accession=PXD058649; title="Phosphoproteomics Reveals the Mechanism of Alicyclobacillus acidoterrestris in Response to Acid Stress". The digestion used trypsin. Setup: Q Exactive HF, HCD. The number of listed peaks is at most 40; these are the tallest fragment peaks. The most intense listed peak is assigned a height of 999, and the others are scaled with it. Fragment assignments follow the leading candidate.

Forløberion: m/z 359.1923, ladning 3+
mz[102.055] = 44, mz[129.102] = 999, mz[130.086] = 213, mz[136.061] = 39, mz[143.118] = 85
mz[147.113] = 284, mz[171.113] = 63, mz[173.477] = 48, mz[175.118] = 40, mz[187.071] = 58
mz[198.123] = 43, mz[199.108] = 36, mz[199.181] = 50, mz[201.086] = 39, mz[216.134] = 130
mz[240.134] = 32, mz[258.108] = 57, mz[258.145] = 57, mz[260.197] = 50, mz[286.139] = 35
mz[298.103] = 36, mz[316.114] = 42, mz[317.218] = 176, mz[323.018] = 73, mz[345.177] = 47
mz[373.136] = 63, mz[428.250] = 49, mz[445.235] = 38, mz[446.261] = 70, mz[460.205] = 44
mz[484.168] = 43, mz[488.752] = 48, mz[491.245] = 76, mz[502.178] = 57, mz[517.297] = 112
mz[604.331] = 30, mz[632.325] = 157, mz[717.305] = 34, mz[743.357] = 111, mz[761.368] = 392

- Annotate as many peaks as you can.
  Imm-E: 102.055
y1-H2O: 129.102
y1-NH3: 130.086
int(GI-CO): 143.118
y1: 147.113
int(GI): 171.113
int(DA): 187.071
int(SK-H2O): 198.123
int(AE): 201.086
int(SK): 216.134
int(KE-H2O): 240.134
int(AEG): 258.108
int(KE): 258.145
y2: 260.197
int(EDA-H2O): 298.103
int(EDA): 316.114
y3: 317.218
int(SKE): 345.177
int(DAEG): 373.136
y4-H2O: 428.250
y8^2: 445.235
y4: 446.261
int(SKED): 460.205
y9^2: 488.752
y5: 517.297
y6: 632.325
y7-H2O: 743.357
y7: 761.368

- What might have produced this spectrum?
  VSKEDAEGIK (secure, 99%)

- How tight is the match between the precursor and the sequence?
  Theoretical m/z 359.1925; mass error -0.6 ppm.